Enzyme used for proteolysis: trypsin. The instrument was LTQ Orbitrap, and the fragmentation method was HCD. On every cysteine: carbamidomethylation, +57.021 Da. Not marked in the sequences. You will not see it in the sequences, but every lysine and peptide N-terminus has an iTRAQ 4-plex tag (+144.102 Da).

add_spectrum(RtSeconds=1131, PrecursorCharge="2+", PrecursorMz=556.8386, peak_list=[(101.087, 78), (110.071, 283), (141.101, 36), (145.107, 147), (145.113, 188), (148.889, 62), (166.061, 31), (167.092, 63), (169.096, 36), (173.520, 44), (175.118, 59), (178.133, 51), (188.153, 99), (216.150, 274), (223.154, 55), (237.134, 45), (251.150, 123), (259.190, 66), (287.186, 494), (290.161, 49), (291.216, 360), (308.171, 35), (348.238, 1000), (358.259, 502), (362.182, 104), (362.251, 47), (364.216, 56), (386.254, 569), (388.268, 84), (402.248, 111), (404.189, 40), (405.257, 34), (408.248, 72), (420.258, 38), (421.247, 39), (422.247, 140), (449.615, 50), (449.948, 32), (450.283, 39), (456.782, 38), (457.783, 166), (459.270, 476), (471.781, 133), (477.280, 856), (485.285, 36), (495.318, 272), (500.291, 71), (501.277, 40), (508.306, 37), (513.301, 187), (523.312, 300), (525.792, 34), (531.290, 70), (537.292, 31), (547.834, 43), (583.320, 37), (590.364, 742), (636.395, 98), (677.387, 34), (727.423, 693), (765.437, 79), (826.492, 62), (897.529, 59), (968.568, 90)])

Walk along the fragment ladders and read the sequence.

Precursor (2+) at m/z 556.8386: neutral mass 1111.663 Da.

Reading the y ions from the C-terminus, with water plus a proton (19.018) as the start:
y1 291.216: +272.198 = K(+144.10)
y2 348.238: +57.022 = G
y3 477.280: +129.042 = E
y4 590.364: +113.084 = L/I
y5 727.423: +137.059 = H
y6 826.492: +99.069 = V
y7 897.529: +71.037 = A
How far from the last y ion to MH+? 215.14 = A with the terminal +144.10

The b ladder begins at 1.007 (a proton) and is read from the N-terminus:
b1 216.150: +215.143 = A with the terminal +144.10
b2 287.186: +71.036 = A
b3 386.254: +99.068 = V
b4 523.312: +137.058 = H
b5 636.395: +113.083 = L/I
b6 765.437: +129.042 = E
Taking water and the last b ion from MH+ leaves 329.22 = maybe G + K(+144.10); order not shown

The matched sequence, AAVHLEGK, has a theoretical mass of 1111.659 Da. The mass differences alone cannot distinguish L from I.

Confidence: 99%
Peak assignments: y1 = 291.216 | y2 = 348.238 | y3 = 477.280 | y4 = 590.364 | y5 = 727.423 | y5²⁺ = 364.216 | y6 = 826.492 | y7 = 897.529 | b1 = 216.150 | b2 = 287.186 | b3 = 386.254 | b4 = 523.312 | b5 = 636.395 | b6 = 765.437 | y3-H2O = 459.270 | a1 = 188.153 | a2 = 259.190 | a3 = 358.259 | a4 = 495.318 | precursor-H2O²⁺ = 547.834 | int. HL-CO = 223.154 | int. VH = 237.134 | int. HL = 251.150 | int. AVH = 308.171 | imm(H) = 110.071